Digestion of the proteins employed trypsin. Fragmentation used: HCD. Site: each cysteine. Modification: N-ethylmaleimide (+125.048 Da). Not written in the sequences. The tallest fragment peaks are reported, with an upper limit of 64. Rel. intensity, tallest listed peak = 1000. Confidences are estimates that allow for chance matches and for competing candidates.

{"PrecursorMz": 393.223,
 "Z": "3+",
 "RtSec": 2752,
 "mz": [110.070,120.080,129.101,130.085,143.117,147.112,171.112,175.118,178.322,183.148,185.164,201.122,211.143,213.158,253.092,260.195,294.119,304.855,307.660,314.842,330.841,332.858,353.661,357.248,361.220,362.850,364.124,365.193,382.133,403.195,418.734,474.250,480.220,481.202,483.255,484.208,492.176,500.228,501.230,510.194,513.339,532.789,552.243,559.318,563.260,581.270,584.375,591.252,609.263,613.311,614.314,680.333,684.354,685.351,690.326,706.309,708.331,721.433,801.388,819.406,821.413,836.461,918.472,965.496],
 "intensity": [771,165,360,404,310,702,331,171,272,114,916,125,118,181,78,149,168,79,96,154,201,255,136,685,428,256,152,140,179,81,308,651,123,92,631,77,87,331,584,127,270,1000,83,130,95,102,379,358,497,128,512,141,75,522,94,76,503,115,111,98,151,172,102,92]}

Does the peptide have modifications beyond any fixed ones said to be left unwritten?
No reportable modification.

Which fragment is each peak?
147.112 y1 +K
260.195 y2 +L
357.248 y3 +P
513.339 y5 +GV
584.375 y6 +A
721.433 y7 +H
361.220 y7++
836.461 y8 +D
418.734 y8++
965.496 y9 +E
483.255 y9++
532.789 y10++ +V
213.158 b2 +LV
821.413 b8
918.472 b9 +P
129.101 y1-H2O
130.085 y1-NH3
474.250 y9-H2O++
185.164 a2
183.148 internal-PL-CO
211.143 internal-PL
253.092 internal-DH
364.124 internal-EDH-H2O
365.193 internal-HAGV
382.133 internal-EDH
481.202 internal-VEDH
110.070 imm. H

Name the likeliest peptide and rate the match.
LVEDHAGVPLK [0.99]

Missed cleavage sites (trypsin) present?
No, none.

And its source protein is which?
Elongation factor 2 (AAT19DRAFT_14093, A0A2T0AAN7, Rhodotorula toruloides), residues 589 to 599 (shared; other genes: 3).

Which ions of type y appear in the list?
y1, y2, y3, y5, y6, y7, y8, y9 and y10.

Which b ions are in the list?
b2, b8 and b9.